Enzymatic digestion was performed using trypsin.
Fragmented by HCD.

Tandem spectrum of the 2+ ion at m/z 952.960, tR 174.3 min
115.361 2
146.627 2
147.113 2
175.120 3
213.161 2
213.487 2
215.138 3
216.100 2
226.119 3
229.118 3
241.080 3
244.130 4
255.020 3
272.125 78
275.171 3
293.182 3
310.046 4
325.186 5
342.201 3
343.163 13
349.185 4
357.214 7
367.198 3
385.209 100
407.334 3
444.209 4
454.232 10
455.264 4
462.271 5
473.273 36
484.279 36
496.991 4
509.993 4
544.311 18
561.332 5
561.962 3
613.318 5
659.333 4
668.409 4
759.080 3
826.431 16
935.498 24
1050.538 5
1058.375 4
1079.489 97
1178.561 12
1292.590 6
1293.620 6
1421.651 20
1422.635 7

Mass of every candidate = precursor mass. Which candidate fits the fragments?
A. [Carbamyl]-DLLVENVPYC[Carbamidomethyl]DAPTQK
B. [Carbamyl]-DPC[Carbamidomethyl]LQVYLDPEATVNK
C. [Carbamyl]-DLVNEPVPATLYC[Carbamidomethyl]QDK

Choice A ([Carbamyl]-DLLVENVPYC[Carbamidomethyl]DAPTQK).

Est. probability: 0.99
Fragment assignments: 385.21 is b3; 1079.49 is y9; 272.13 is b2; 484.28 is b4; 473.27 is y4; 1421.65 is y12; 544.31 is y5; 826.43 is b7; 343.16 is internal VEN; 1178.56 is y10; 357.21 is a3; 1292.59 is y11; 613.32 is b5; 455.26 is y4-H2O; 659.33 is y6; 244.13 is a2; 275.17 is y2; 367.20 is b3-H2O; 229.12 is internal VE; 342.20 is internal LVE; 147.11 is y1; 213.16 is internal LV